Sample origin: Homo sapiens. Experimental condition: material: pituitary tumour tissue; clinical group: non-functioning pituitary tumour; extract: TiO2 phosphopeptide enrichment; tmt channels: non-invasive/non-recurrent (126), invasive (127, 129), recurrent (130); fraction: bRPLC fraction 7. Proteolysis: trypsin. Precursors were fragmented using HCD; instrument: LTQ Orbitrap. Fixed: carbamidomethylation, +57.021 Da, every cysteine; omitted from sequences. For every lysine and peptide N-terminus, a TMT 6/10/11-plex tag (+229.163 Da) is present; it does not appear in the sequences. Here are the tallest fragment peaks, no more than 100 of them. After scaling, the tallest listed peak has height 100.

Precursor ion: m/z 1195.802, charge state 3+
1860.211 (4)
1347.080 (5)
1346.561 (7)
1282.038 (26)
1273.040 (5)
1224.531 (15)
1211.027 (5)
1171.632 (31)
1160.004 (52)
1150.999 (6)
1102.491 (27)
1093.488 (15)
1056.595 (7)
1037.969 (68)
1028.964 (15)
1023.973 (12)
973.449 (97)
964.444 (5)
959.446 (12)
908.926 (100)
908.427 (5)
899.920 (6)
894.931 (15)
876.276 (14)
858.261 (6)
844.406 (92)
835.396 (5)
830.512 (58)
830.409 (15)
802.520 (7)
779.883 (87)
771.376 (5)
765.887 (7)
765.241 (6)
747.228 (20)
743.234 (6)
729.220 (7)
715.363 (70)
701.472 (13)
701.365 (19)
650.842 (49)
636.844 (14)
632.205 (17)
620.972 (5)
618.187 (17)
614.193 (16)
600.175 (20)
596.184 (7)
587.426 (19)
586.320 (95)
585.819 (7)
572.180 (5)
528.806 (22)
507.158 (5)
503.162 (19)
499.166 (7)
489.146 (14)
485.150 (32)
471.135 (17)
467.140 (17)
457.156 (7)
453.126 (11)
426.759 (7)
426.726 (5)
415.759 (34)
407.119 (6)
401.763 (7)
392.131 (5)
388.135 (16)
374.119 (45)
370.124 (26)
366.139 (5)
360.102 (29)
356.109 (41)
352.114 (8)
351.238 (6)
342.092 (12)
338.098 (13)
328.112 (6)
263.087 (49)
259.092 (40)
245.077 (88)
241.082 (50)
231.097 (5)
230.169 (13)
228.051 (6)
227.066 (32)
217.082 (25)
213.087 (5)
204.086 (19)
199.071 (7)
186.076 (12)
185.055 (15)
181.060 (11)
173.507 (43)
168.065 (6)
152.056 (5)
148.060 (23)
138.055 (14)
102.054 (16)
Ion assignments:
- 148.06: y1
- 263.09: y2
- 392.13: y3
- 507.16: y4
- 765.24: y6
- 587.43: b1
- 701.47: b2
- 351.24: b2²⁺
- 830.51: b3
- 415.76: b3²⁺
- 528.81: b5²⁺
- 1171.63: b6
- 586.32: b6²⁺
- 650.84: b7²⁺
- 715.36: b8²⁺
- 779.88: b9²⁺
- 844.41: b10²⁺
- 908.93: b11²⁺
- 973.45: b12²⁺
- 1037.97: b13²⁺
- 1102.49: b14²⁺
- 1160.00: b15²⁺
- 1224.53: b16²⁺
- 1282.04: b17²⁺
- 1346.56: b18²⁺
- 245.08: y2-H2O
- 374.12: y3-H2O
- 489.15: y4-H2O
- 618.19: y5-H2O
- 747.23: y6-H2O
- 876.28: y7-H2O
- 771.38: b9-NH3²⁺
- 835.40: b10-H2O²⁺
- 899.92: b11-H2O²⁺
- 964.44: b12-H2O²⁺
- 1028.96: b13-H2O²⁺
- 1093.49: b14-H2O²⁺
- 1151.00: b15-H2O²⁺
- 1273.04: b17-H2O²⁺
- 802.52: a3
- 231.10: int EE-CO
- 241.08: int EE-H2O
- 259.09: int EE
- 342.09: int DED-H2O
- 360.10: int DED
- 370.12: int EEE-H2O
- 388.14: int EEE
- 503.16: int EDEE
- 102.05: E immonium
- 230.17: whole tag
Likeliest peptide: KNEPEDEEEEEEEEDEDEEEEDEDE (confidence 99%)
PTMs: only the fixed ones
Molecular formula: C136[13C]8H211N29[15N]2O75
Calculated mass: 3584.3859 Da
Explained intensity: 72%
Bonds covered: 22 of 24
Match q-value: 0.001
From protein: High mobility group protein B2 (HMGB2, P26583)
Species: Homo sapiens
Residues the ladder does not order: P4-E5